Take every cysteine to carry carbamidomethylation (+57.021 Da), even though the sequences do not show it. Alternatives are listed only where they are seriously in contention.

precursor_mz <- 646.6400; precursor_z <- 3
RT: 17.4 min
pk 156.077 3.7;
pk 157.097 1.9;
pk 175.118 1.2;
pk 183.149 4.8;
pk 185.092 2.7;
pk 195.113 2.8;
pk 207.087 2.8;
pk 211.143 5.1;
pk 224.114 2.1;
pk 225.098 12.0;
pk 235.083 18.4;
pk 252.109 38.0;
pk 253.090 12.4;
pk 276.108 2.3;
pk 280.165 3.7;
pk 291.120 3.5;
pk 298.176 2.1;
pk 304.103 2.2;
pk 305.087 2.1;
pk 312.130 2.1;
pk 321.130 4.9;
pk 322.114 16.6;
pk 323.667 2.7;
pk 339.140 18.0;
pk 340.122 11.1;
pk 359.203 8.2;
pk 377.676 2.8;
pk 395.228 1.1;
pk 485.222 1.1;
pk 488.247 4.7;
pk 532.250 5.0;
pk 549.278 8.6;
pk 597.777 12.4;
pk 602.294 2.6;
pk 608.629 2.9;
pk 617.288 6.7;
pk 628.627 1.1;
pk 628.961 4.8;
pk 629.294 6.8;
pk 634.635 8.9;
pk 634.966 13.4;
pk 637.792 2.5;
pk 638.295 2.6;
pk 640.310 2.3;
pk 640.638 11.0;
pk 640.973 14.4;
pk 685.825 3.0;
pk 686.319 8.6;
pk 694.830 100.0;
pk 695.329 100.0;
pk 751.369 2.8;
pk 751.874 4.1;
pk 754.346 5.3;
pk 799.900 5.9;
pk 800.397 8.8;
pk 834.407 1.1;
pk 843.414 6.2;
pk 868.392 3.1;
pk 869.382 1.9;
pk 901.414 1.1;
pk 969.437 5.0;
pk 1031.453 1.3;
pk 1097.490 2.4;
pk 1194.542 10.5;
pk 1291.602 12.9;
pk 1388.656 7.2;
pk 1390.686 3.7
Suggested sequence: NHSPLPPPQTNHEEPSR isolated at M+1, probability 90%
Molecular formula: C82H125N27O28
Monoisotopic mass: 1935.9187 Da
Share of listed intensity explained: 85%
From protein: Lymphocyte cytosolic protein 2 (LCP2, Q13094)
Taxon: Homo sapiens
What each peak is: 694.830 -> y12++, 695.329 -> y12++ iso1, 252.109 -> b2, 235.083 -> b2-NH3, 339.140 -> b3, 322.114 -> b3-NH3, 640.973 -> precursor-NH3+++ iso1, 1291.602 -> y11, 597.777 -> y10++, 225.098 -> int(HS), 640.638 -> precursor-NH3+++, 1194.542 -> y10, 800.397 -> y14++ iso1, 686.319 -> y12-NH3++, 549.278 -> b5, 359.203 -> y3, 1388.656 -> y12, 617.288 -> y5, 843.414 -> y15++, 799.900 -> y14++, 754.346 -> y6, 211.143 -> int(PL), 532.250 -> b5-NH3, 969.437 -> y8, 321.130 -> b3-H2O, 183.149 -> int(PL-CO), 488.247 -> y4, 751.874 -> y13++ iso1, 280.165 -> int(SPL-H2O), 868.392 -> y7, 685.825 -> y12-H2O++, 377.676 -> y6++, 751.369 -> y13++, 207.087 -> int(HS-H2O), 195.113 -> int(PP), 323.667 -> b6++, 185.092 -> int(SP), 638.295 -> y11-NH3++ iso1, 637.792 -> y11-NH3++, 1097.490 -> y9, 640.310 -> precursor-H2O+++, 298.176 -> int(SPL), 224.114 -> a2, 157.097 -> int(SP-CO), 175.118 -> y1, 485.222 -> y8++, 395.228 -> int(SPLP), 834.407 -> y15-H2O++

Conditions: Origin (species): Homo sapiens. Experimental condition: strain: HEK293T; material: virus-like particles; genotype: GAG-unrelated bait (control). Enzyme used for proteolysis: trypsin. Fragmentation: HCD.